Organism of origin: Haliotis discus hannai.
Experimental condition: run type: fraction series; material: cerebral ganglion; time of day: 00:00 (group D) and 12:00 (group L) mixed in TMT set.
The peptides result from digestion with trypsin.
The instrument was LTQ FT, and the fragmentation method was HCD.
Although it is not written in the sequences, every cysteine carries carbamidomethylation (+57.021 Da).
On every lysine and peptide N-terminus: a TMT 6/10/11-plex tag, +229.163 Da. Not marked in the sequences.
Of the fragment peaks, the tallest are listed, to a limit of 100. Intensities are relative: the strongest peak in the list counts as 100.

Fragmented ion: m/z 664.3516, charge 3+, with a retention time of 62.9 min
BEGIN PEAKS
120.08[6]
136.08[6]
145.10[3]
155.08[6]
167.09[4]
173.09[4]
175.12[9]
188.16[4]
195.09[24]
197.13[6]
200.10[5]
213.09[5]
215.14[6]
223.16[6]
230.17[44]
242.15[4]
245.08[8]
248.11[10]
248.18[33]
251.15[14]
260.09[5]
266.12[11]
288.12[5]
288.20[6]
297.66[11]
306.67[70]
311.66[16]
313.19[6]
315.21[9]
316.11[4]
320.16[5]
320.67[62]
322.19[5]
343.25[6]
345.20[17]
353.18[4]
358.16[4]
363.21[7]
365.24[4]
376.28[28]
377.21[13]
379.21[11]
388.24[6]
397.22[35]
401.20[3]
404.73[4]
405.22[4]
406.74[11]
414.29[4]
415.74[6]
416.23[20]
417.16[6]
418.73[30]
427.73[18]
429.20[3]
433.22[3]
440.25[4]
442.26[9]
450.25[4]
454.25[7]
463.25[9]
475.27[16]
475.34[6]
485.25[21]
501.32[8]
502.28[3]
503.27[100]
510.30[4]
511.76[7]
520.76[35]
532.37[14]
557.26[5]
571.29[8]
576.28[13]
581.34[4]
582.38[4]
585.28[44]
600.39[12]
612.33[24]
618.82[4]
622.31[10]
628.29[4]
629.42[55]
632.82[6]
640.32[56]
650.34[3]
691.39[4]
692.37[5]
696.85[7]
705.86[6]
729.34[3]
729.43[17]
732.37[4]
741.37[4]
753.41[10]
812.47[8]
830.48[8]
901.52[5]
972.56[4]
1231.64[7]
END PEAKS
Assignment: DASHLTADEIQALHGAL
Reliability: confident, 99%
Modifications: only the fixed ones
Molecular formula: C83[13C]4H140N23[15N]O29
Explained intensity: 64%
Observed mass: 1990.033 Da
Termini: one end was not made by the enzyme
Peak annotations:
internal TA-CO: 145.10
internal TA-H2O: 155.08
internal HG-CO: 167.09
internal TA: 173.09
internal HG: 195.09
internal LT-H2O: 197.13
internal QA: 200.10
internal LT: 215.14
internal HL-CO: 223.16
whole tag: 230.17
y3-H2O: 242.15
internal DE: 245.08
internal HL: 251.15
internal HGA: 266.12
internal TAD: 288.12
b4-H2O++: 311.66
internal IQA: 313.19
internal ADE: 316.11
b4++: 320.67
internal ALH: 322.19
b1: 345.20
internal DEI: 358.16
b5++: 377.21
y4-H2O: 379.21
a2: 388.24
y4: 397.22
internal LTAD: 401.20
b2: 416.23
internal TADE: 417.16
b6-H2O++: 418.73
b6++: 427.73
internal ADEI: 429.20
internal QALH: 450.25
b7-H2O++: 454.25
b7++: 463.25
a3: 475.27
b3-H2O: 485.25
b3: 503.27
y5: 510.30
b8-H2O++: 511.76
b8++: 520.76
b9-H2O++: 576.28
y6: 581.34
b9++: 585.28
a4: 612.33
b4-H2O: 622.31
b10-H2O++: 632.82
b4: 640.32
y7-NH3: 692.37
b11-H2O++: 696.85
b11++: 705.86
b12-H2O++: 732.37
b12++: 741.37
b5: 753.41